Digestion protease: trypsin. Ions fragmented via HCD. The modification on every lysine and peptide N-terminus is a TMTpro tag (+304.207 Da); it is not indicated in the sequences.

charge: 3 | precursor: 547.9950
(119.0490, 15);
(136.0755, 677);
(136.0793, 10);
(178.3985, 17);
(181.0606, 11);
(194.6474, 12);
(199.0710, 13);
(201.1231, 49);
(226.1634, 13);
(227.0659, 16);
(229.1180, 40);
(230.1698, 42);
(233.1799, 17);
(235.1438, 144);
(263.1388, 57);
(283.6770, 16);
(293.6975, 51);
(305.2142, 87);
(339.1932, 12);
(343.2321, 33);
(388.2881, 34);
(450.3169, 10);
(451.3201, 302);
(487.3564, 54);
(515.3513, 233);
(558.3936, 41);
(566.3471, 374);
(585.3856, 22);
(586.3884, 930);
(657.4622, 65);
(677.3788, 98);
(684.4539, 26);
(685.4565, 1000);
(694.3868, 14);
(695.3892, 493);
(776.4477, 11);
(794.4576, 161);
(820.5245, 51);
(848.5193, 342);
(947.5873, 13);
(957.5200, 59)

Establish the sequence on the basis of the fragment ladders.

Neutral mass 1640.963 Da (precursor m/z 547.9950, 3+).

y series, reading in from the C-terminus, initial value water plus a proton (19.018):
y1 451.3201: +432.3023 = K(+304.21)
y2 566.3471: +115.0270 = D
y3 695.3892: +129.0421 = E
y4 794.4576: +99.0684 = V
y5 957.5200: +163.0624 = Y
Difference between MH+ and the last y ion: 684.45 = a gap, not read here

b ladder, read from the N-terminal end, beginning with a proton (1.007):
b2 515.3513: +514.3440 = a gap that may be L/I + P, after taking off the terminal +304.21 (this step gives no order)
b3 586.3884: +71.0371 = A
b4 685.4565: +99.0681 = V
b5 848.5193: +163.0628 = Y
b6 947.5873: +99.0680 = V
From the last b ion up to MH+ less water: 676.37 = a gap, not read here

Reading, N- to C-terminus: [514.3440 Da]AVYVEDK (unresolved stretches are given as masses).

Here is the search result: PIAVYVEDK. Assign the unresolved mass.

[TMTpro]-PI weighs 514.344, for the gap of 514.3440.
Calculated mass 1640.963 Da; observed 1640.963 Da.

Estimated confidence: near certain, 99%
Peak identities: immonium Y at 136.0755, internal VE-CO at 201.1231, y1 2+ at 226.1634, internal VE at 229.1180, internal VY-CO at 235.1438, internal VY at 263.1388, y2 2+ at 283.6770, intact tag at 305.2142, y3-H2O 2+ at 339.1932, y1 at 451.3201, a2 at 487.3564, b2 at 515.3513, a3 at 558.3936, y2 at 566.3471, b3 at 586.3884, a4 at 657.4622, y3-H2O at 677.3788, b4 at 685.4565, y3 at 695.3892, y4-H2O at 776.4477, y4 at 794.4576, a5 at 820.5245, b5 at 848.5193, b6 at 947.5873, y5 at 957.5200